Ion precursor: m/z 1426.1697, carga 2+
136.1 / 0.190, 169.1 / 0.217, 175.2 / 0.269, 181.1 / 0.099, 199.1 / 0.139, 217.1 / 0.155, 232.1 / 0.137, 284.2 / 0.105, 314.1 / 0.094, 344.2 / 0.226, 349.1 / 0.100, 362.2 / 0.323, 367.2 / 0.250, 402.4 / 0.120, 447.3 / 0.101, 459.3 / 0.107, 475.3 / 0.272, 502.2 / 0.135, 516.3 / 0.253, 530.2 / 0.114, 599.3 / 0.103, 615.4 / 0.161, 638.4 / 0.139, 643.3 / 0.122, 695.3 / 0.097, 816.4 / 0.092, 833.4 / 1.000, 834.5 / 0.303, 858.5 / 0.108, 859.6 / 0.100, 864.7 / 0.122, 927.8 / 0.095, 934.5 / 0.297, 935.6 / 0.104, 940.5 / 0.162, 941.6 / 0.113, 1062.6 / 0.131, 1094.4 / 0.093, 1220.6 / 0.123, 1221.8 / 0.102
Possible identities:
1) SEPAPTYLYGYGGFQSAQTPGYGGGIGR (probable)
Chemical formula: C129H183N33O41
Calculated monoisotopic mass: 2850.3249 Da
Error: -0.0 ppm
Bond coverage: 11 of 27
Protein match: Prolyl oligopeptidase family protein (MSMEG_0899, A0QQW4)
Position in protein: 435-462
Species: Mycolicibacterium smegmatis
Measured neutral mass: 2850.325 Da
Residues whose order the peaks leave open: S1-E2, A4-Q15, S16-A17, P20-Y22, G25-I26
Explained peaks:
mz,ion
175.2,y1
232.1,y2
402.4,y4
459.3,y5
516.3,y6
833.4,y9
934.5,y10
1062.6,y11
1220.6,y13
217.1,b2
314.1,b3
816.4,y9-NH3
199.1,b2-H2O
367.2,b4-H2O
136.1,imm. Y
834.5,y9 iso1
935.6,y10 iso1
1221.8,y13 iso1

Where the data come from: Sample: Mycolicibacterium smegmatis. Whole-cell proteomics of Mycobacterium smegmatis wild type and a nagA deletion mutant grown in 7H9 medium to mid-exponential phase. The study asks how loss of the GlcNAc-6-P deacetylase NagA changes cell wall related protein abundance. Cells grown in 7H9 to OD600 0.8, lysed by lysozyme, bead-beating and sonication; proteins run briefly on SDS-PAGE, in-gel trypsin digestion; nanoLC on Orbitrap Fusion, HCD, label-free. Sample conditions: material: whole cells; medium: Middlebrook 7H9; time: mid-exponential phase (OD600 0.8); genotype: wild type. Proteolytic enzyme: trypsin. Instrument used: Orbitrap Fusion. Fragments were measured at unit resolution, so match them within 0.5 m/z.